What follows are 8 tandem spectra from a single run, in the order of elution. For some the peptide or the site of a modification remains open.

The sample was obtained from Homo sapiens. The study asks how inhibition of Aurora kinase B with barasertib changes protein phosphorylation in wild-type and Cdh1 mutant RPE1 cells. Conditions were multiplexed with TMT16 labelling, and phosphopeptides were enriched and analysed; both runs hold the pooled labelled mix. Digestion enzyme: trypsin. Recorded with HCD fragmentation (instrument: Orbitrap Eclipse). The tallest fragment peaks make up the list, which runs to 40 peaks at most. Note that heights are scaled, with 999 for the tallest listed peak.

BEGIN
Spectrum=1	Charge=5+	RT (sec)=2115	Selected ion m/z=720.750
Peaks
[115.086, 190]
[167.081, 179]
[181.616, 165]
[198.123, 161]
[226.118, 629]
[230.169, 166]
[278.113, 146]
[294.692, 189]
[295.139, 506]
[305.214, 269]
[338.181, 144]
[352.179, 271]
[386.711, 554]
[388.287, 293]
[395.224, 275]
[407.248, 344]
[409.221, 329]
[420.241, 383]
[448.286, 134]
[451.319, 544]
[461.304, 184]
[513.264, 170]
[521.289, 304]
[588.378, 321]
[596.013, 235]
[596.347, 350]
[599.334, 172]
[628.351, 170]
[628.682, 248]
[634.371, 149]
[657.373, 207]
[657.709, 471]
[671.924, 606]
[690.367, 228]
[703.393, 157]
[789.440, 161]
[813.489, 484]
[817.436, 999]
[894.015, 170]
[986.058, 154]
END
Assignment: [+304.2071]-DTLS[+79.9663]NPQS[+79.9663]PQPS[+79.9663]PYNSPK[+304.2071]PQHK[+304.2071]
Est. probability: 40%
Other candidates: [+304.2071]-DTLS[+79.9663]NPQS[+79.9663]PQPSPYNS[+79.9663]PK[+304.2071]PQHK[+304.2071] (confidence 20%); [+304.2071]-DTLS[+79.9663]NPQSPQPS[+79.9663]PYNS[+79.9663]PK[+304.2071]PQHK[+304.2071] (confidence 15%)
Precursor neutral mass: 3598.714 Da
Explained peaks (first sequence): 198.123 -> int. PQ-CO, 226.118 -> int. PQ, 278.113 -> int. YN, 294.692 -> y2++, 305.214 -> whole tag, 407.248 -> y4++, 420.241 -> b1, 448.286 -> y6+++, 451.319 -> y1, 521.289 -> b2, 588.378 -> y2, 634.371 -> b3, 671.924 -> y6++, 703.393 -> b4-H3PO4, 813.489 -> y4, 817.436 -> b5-H3PO4, 894.015 -> y10-NH3++

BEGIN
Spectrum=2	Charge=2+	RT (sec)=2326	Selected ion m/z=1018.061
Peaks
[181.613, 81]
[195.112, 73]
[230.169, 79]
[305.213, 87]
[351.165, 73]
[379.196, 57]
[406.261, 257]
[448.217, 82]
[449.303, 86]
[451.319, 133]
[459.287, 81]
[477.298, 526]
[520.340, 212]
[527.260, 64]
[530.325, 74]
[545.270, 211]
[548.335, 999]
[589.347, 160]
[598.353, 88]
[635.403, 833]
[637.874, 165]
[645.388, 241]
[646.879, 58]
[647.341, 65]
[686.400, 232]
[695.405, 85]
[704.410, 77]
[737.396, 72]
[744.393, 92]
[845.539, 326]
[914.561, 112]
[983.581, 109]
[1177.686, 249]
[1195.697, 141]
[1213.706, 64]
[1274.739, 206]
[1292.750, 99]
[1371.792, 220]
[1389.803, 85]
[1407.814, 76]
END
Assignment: [+304.2071]-TAAPPPPSS[+79.9663]PLPSK[+304.2071]
Est. probability: 95%
Other candidates: -
PTMs: a TMTpro tag on the N-terminus, phosphorylation on S9 and a TMTpro tag on K14
Bonds covered: 8 of 13
Source protein: Ubiquitin-associated protein 2-like (UBAP2L, Q14157)
Precursor neutral mass: 2034.107 Da
Explained peaks: 195.112 -> int. PP, 305.213 -> whole tag, 379.196 -> int. PPPS, 406.261 -> b1, 449.303 -> a2, 451.319 -> y1, 459.287 -> b2-H2O, 477.298 -> b2, 520.340 -> a3, 530.325 -> b3-H2O, 548.335 -> b3, 598.353 -> y9-H3PO4++, 635.403 -> y3, 645.388 -> b4, 646.879 -> y10-H3PO4++, 647.341 -> y9++, 695.405 -> y11-H3PO4++, 744.393 -> y11++, 845.539 -> y5, 914.561 -> y6-H3PO4, 1195.697 -> y9-H3PO4, 1292.750 -> y10-H3PO4, 1389.803 -> y11-H3PO4

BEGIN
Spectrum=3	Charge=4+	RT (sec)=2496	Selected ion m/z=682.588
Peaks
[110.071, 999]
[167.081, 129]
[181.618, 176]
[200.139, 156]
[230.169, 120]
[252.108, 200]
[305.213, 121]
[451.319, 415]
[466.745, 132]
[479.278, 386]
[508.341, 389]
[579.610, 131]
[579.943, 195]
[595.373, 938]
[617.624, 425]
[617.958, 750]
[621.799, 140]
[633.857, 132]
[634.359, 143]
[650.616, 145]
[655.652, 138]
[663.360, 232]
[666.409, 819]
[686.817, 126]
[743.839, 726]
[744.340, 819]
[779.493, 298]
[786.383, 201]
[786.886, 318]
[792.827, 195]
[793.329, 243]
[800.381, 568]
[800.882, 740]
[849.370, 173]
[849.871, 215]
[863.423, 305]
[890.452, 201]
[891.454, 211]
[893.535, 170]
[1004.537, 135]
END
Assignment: [+304.2071]-SSPSMS[+79.9663]PSHGMNIHNLASGK[+304.2071]
Est. probability: 90%
Other candidates: -
PTMs: a TMTpro tag on the N-terminus, phosphorylation on S6 and a TMTpro tag on K20
Bonds covered: 10 of 19
Source protein: Ran-binding protein 9 (RANBP9, Q96S59)
Precursor neutral mass: 2726.323 Da
Explained peaks: 110.071 -> H immonium, 252.108 -> int. HN, 305.213 -> whole tag, 451.319 -> y1, 479.278 -> b2, 508.341 -> y2, 595.373 -> y3, 663.360 -> b4, 666.409 -> y4, 686.817 -> b11-H3PO4++, 743.839 -> b12-H3PO4++, 744.340 -> b12-H3PO4++ M+1, 779.493 -> y5, 792.827 -> b12++, 793.329 -> b12++ M+1, 800.381 -> b13-H3PO4++, 800.882 -> b13-H3PO4++ M+1, 849.370 -> b13++, 849.871 -> b13++ M+1, 863.423 -> b6-H3PO4, 893.535 -> y6

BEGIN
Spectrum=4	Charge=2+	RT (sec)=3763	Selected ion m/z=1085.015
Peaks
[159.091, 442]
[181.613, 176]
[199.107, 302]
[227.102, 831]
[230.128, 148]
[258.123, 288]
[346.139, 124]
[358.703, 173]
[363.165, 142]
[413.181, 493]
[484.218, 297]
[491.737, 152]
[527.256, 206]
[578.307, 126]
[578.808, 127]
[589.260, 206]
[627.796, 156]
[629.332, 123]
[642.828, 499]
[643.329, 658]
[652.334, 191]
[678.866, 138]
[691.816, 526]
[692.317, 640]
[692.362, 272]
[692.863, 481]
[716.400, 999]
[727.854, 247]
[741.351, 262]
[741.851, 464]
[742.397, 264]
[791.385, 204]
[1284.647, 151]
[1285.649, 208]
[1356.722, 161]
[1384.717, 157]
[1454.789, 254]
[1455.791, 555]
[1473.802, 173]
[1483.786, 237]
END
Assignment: [+304.2071]-DRAS[+79.9663]PAAAEEVVPEWAS
Est. probability: 90%
Other candidates: -
PTMs: a TMTpro tag on the N-terminus and phosphorylation on S4
Bonds covered: 4 of 16
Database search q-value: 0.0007
Source protein: Synaptopodin (SYNPO, Q8N3V7)
Precursor neutral mass: 2168.015 Da
Explained peaks: 159.091 -> W immonium, 363.165 -> y3, 413.181 -> int. PEW, 484.218 -> int. PEWA, 578.307 -> b9-H3PO4++, 578.808 -> b9-H3PO4++ M+1, 589.260 -> y5, 642.828 -> b10-H3PO4++, 643.329 -> b10-H3PO4++ M+1, 691.816 -> b10++, 692.317 -> b10++ M+1, 692.362 -> b11-H3PO4++, 716.400 -> b4-H3PO4, 741.351 -> b11++, 741.851 -> b11++ M+1, 1284.647 -> b10-H3PO4, 1285.649 -> b10-H3PO4 M+1

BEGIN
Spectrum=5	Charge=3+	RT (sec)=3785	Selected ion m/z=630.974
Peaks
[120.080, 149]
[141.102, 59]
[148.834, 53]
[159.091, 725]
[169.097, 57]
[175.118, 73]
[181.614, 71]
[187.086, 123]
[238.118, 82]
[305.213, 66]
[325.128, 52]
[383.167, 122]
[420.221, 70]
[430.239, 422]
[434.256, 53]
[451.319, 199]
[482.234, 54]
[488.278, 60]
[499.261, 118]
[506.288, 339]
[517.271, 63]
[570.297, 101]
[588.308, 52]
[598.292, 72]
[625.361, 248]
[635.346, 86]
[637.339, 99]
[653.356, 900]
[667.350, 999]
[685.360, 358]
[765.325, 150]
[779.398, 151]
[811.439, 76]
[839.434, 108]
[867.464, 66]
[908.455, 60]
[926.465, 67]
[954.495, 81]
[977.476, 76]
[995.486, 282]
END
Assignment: [+304.2071]-GGSFWSSIPAS[+79.9663]PASR
Est. probability: 90%
Other candidates: [+304.2071]-GGSFWSS[+79.9663]IPASPASR (confidence 5%)
PTMs: a TMTpro tag on the N-terminus and phosphorylation on S11
Bonds covered: 7 of 14
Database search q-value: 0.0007
Source protein: Triple functional domain protein (TRIO, O75962)
Precursor neutral mass: 1889.900 Da
Explained peaks (first sequence): 120.080 -> F immonium, 141.102 -> int. PA-CO, 159.091 -> W immonium, 169.097 -> int. PA, 175.118 -> y1, 305.213 -> whole tag, 383.167 -> y7++, 430.239 -> y4, 488.278 -> b3-H2O, 499.261 -> y5-H3PO4, 506.288 -> b3, 570.297 -> y6-H3PO4, 625.361 -> a4, 635.346 -> b4-H2O, 653.356 -> b4, 667.350 -> y7-H3PO4, 765.325 -> y7, 811.439 -> a5, 839.434 -> b5, 867.464 -> y9-H3PO4, 908.455 -> b6-H2O, 926.465 -> b6, 954.495 -> y10-H3PO4, 995.486 -> b7-H2O

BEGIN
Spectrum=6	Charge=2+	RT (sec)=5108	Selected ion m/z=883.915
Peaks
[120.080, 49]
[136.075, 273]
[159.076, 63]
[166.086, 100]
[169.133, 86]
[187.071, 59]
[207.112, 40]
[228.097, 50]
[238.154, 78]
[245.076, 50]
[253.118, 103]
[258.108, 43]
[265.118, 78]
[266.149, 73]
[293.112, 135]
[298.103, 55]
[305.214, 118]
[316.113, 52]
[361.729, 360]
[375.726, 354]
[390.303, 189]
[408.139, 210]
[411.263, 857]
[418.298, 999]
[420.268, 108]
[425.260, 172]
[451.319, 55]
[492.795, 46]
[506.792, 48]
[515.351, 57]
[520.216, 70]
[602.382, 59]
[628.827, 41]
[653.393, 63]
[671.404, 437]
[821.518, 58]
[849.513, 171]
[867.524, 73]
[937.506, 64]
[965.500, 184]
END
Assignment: [+304.2071]-LPSS[+79.9663]PVYEDAASF
Est. probability: 98%
Other candidates: -
PTMs: a TMTpro tag on the N-terminus and phosphorylation on S4
Bonds covered: 6 of 12
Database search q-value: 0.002
Source protein: Src substrate cortactin (CTTN, Q14247)
Precursor neutral mass: 1765.815 Da
Explained peaks: 120.080 -> F immonium, 136.075 -> Y immonium, 159.076 -> int. AS, 166.086 -> y1, 187.071 -> int. DA, 245.076 -> int. ED, 253.118 -> y2, 258.108 -> int. DAA, 265.118 -> int. YE-CO, 293.112 -> int. YE, 298.103 -> int. EDA-H2O, 305.214 -> whole tag, 316.113 -> int. EDA, 390.303 -> a1, 408.139 -> int. YED, 418.298 -> b1, 515.351 -> b2, 602.382 -> b3, 671.404 -> b4-H3PO4, 867.524 -> b6-H3PO4, 937.506 -> a6, 965.500 -> b6

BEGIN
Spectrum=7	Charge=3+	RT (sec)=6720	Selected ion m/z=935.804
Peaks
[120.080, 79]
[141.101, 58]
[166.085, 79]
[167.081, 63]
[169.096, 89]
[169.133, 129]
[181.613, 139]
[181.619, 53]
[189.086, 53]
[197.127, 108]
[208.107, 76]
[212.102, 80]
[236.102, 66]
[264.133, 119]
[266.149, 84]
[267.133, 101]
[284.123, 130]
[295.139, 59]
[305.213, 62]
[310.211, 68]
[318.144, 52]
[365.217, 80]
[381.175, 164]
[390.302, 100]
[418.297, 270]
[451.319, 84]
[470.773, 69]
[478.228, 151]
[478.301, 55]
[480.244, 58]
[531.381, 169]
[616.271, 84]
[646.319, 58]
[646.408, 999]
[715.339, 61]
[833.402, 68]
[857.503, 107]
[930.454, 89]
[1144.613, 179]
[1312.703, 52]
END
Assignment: [+304.2071]-ILDPNTGEPAPVLSS[+79.9663]PPPADVSTF
Est. probability: 70%
Other candidates: [+304.2071]-ILDPNTGEPAPVLS[+79.9663]SPPPADVSTF (confidence 20%)
Source protein: Ran GTPase-activating protein 1 (RANGAP1, P46060)
Precursor neutral mass: 2804.390 Da
Explained peaks (first sequence): 120.080 -> F immonium, 141.101 -> int. PA-CO, 166.085 -> y1, 169.096 -> int. PA, 169.133 -> int. PV-CO, 189.086 -> int. ST, 197.127 -> int. PV, 212.102 -> int. PN, 266.149 -> int. PAP, 267.133 -> y2, 284.123 -> int. GEP, 305.213 -> whole tag, 310.211 -> int. PVL, 365.217 -> int. PAPV, 381.175 -> int. PPAD, 390.302 -> a1, 418.297 -> b1, 478.228 -> int. PPPAD, 478.301 -> int. PAPVL, 480.244 -> int. PPADV, 531.381 -> b2, 646.408 -> b3, 833.402 -> y8, 857.503 -> b5, 930.454 -> y9, 1144.613 -> b8, 1312.703 -> b10

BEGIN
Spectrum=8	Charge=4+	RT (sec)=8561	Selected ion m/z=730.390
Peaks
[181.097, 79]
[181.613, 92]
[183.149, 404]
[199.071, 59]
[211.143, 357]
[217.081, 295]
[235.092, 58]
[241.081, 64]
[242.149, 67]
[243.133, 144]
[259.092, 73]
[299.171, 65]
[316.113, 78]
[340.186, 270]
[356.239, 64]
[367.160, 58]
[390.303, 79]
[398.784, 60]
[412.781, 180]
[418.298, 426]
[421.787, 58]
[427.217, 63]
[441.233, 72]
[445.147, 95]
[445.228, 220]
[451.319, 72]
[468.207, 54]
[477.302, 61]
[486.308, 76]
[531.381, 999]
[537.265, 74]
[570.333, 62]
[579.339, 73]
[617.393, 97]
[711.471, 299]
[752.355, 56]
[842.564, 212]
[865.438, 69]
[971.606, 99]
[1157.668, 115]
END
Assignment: [+304.2071]-IIPTLEEGLQLPS[+79.9663]PTATSQLPLES
Est. probability: 55%
Other candidates: [+304.2071]-IIPTLEEGLQLPSPTATS[+79.9663]QLPLES (confidence 15%); [+304.2071]-IIPTLEEGLQLPSPTAT[+79.9663]SQLPLES (confidence 10%); [+304.2071]-IIPTLEEGLQLPSPT[+79.9663]ATSQLPLES (confidence 5%)
Source protein: Heterogeneous nuclear ribonucleoprotein K (HNRNPK, P61978)
Precursor neutral mass: 2917.531 Da
Explained peaks (first sequence): 183.149 -> int. IP-CO, 211.143 -> int. IP, 217.081 -> y2-H2O, 235.092 -> y2, 241.081 -> int. EE-H2O, 242.149 -> int. LQ, 243.133 -> int. LE, 259.092 -> int. EE, 299.171 -> int. GLQ, 316.113 -> int. EEG, 340.186 -> int. PLE, 390.303 -> a1, 418.298 -> b1, 427.217 -> y4-H2O, 441.233 -> int. PTLE, 445.228 -> y4, 531.381 -> b2, 711.471 -> b4-H2O, 842.564 -> b5, 971.606 -> b6, 1157.668 -> b8